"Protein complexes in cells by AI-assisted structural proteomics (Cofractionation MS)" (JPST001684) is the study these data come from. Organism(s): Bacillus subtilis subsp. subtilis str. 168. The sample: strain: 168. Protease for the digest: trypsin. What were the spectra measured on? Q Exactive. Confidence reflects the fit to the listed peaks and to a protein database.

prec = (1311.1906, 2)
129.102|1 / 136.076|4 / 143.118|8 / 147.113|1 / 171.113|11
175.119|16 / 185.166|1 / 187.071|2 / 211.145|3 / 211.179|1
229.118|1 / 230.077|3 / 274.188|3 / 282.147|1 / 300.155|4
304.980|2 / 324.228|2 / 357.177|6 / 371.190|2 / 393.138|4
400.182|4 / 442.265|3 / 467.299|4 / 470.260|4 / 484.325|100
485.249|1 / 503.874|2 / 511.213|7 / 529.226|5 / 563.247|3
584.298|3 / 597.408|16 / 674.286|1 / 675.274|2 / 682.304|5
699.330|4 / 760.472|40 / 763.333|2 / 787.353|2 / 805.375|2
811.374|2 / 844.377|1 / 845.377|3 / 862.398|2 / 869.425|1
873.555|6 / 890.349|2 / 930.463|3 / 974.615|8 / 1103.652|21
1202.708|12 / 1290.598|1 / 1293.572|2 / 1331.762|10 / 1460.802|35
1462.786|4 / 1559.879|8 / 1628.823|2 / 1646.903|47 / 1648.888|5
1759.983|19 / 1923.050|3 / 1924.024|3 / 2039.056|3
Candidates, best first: {"AVEGLNDYLSVEEVETIYIPLVR": 0.99}
Monoisotopic mass: 2620.3636 Da; Precursor error: +1.2 ppm; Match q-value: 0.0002; Protein match: Pantothenate kinase (coaA, P54556); Taxon: Bacillus subtilis; Observed mass: 2620.367 Da; Residues whose order the peaks leave open: A1-V2, P20-L21
Annotated peaks: y1 = 175.119, y2 = 274.188, y4 = 484.325, y5 = 597.408, y6 = 760.472, y7 = 873.555, y8 = 974.615, y9 = 1103.652, y10 = 1202.708, y11 = 1331.762, y12 = 1460.802, y13 = 1559.879, y14 = 1646.903, y15 = 1759.983, y16 = 1923.050, b2 = 171.113, b3 = 300.155, b4 = 357.177, b5 = 470.260, b6 = 584.298, b7 = 699.330, b8 = 862.398, y4-NH3 = 467.299, b3-H2O = 282.147, b7-NH3 = 682.304, b8-H2O = 844.377, b8-NH3 = 845.377, a2 = 143.118, a5 = 442.265, internal-EG = 187.071, internal-IP = 211.145, internal-VE = 229.118, internal-ND = 230.077, internal-IPL = 324.228, internal-NDY = 393.138, internal-GLND = 400.182, Y immonium = 136.076